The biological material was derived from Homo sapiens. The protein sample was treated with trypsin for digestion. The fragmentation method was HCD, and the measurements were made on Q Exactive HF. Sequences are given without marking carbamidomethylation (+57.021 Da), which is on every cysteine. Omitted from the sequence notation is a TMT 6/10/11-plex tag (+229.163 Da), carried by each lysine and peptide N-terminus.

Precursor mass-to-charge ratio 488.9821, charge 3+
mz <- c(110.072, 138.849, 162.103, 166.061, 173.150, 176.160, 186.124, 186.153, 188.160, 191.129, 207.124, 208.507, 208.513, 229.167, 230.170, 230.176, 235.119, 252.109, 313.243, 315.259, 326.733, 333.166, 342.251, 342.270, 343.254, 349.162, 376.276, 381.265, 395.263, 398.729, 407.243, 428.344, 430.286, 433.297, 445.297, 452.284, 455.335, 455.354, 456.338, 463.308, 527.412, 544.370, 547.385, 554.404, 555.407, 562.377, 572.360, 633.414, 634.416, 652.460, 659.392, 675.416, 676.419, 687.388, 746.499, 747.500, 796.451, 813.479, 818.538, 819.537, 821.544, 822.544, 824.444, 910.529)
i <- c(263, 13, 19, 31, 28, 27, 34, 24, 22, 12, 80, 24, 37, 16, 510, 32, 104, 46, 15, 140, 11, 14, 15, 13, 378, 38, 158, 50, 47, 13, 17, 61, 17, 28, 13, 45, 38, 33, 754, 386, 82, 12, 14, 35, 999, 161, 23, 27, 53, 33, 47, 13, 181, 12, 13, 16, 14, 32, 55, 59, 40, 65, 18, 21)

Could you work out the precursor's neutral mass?
1463.924 Da; that is (m/z − 1.00728) times 3.

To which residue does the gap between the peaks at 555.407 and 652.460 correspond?
The gap amounts to 97.053; the matching residue is proline (P) at residue mass 97.053.

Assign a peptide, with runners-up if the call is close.
IIVPHNVSK, 99%

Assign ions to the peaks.
110.072,immonium H
207.124,internal PH-CO
230.170,intact tag
235.119,internal PH
252.109,internal HN
315.259,a1
343.254,b1
349.162,internal PHN
376.276,y1
395.263,b5²⁺
398.729,y5-NH3²⁺
407.243,y5²⁺
428.344,a2
445.297,y2-H2O
452.284,b6²⁺
456.338,b2
463.308,y2
527.412,a3
544.370,y3-H2O
555.407,b3
562.377,y3
652.460,b4
659.392,y4-NH3
676.419,y4
796.451,y5-NH3
813.479,y5
910.529,y6

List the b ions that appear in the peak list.
b1, b2, b3, b4, b5 and b6.

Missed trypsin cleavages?
No.

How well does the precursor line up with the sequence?
The calculated m/z is 488.9816, so the error is +1.0 ppm.